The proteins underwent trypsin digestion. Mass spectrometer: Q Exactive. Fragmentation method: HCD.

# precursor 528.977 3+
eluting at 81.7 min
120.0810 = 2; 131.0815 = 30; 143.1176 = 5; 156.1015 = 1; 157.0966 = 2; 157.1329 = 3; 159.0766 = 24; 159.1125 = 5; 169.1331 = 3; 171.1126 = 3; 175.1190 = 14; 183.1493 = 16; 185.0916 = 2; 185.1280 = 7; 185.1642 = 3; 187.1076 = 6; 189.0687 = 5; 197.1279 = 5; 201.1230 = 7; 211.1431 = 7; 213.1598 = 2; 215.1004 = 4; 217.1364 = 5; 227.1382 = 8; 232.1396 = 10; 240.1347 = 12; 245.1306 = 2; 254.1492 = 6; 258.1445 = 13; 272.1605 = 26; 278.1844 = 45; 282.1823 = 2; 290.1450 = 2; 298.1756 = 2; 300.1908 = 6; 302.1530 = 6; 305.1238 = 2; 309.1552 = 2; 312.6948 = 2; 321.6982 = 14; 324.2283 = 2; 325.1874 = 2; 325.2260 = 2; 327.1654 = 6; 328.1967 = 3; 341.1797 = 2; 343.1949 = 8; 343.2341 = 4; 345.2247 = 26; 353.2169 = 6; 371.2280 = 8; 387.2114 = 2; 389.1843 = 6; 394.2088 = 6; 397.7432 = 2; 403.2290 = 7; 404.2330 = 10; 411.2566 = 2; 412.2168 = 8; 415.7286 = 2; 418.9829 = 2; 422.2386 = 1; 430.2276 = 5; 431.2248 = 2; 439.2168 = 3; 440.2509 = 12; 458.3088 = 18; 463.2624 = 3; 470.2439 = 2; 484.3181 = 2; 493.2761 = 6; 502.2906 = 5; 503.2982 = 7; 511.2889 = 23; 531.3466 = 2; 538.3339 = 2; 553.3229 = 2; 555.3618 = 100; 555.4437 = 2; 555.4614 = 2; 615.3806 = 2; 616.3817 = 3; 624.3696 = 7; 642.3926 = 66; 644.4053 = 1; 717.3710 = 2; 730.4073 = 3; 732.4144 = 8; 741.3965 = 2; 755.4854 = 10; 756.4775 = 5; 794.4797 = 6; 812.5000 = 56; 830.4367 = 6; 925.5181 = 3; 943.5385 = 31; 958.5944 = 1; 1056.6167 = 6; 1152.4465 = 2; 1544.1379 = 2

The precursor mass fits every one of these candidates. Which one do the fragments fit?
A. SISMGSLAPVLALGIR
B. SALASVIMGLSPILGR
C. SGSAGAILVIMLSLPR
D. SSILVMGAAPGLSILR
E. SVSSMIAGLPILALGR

SALASVIMGLSPILGR, labeled B. A count of matched b and y ions gives 5 for A, 17 for B, 1 for C, 3 for D and 4 for E.

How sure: confident
Fragment annotation:
| m/z | ion |
|---|---|
| 175.1190 | y(1) |
| 232.1396 | y(2) |
| 345.2247 | y(3) |
| 458.3088 | y(4) |
| 555.3618 | y(5) |
| 278.1844 | y(5)++ |
| 321.6982 | y(6)++ |
| 755.4854 | y(7) |
| 812.5000 | y(8) |
| 1056.6167 | y(10) |
| 159.0766 | b(2) |
| 272.1605 | b(3) |
| 343.1949 | b(4) |
| 430.2276 | b(5) |
| 642.3926 | b(7) |
| 830.4367 | b(9) |
| 943.5385 | b(10) |
| 328.1967 | y(3)-NH3 |
| 538.3339 | y(5)-NH3 |
| 312.6948 | y(6)-H2O++ |
| 794.4797 | y(8)-H2O |
| 397.7432 | y(8)-H2O++ |
| 463.2624 | y(9)-H2O++ |
| 254.1492 | b(3)-H2O |
| 325.1874 | b(4)-H2O |
| 412.2168 | b(5)-H2O |
| 511.2889 | b(6)-H2O |
| 624.3696 | b(7)-H2O |
| 925.5181 | b(10)-H2O |
| 131.0815 | a(2) |
| 143.1176 | int GL-CO |
| 157.0966 | int SP-CO |
| 157.1329 | int AL-CO |
| 159.1125 | int SV-CO |
| 171.1126 | int GL |
| 183.1493 | int PI-CO |
| 185.0916 | int SP |
| 185.1280 | int AL |
| 185.1642 | int VI-CO |
| 187.1076 | int SV |
| 189.0687 | int MG |
| 201.1230 | int LS |
| 211.1431 | int PI |
| 213.1598 | int VI |
| 217.1364 | int IM-CO |
| 240.1347 | int ASV-H2O |
| 245.1306 | int IM |
| 258.1445 | int ASV |
| 282.1823 | int SVI-H2O |
| 298.1756 | int LSP |
| 300.1908 | int SVI |
| 302.1530 | int IMG |
| 324.2283 | int PIL |
| 371.2280 | int LASV |
| 389.1843 | int MGLS |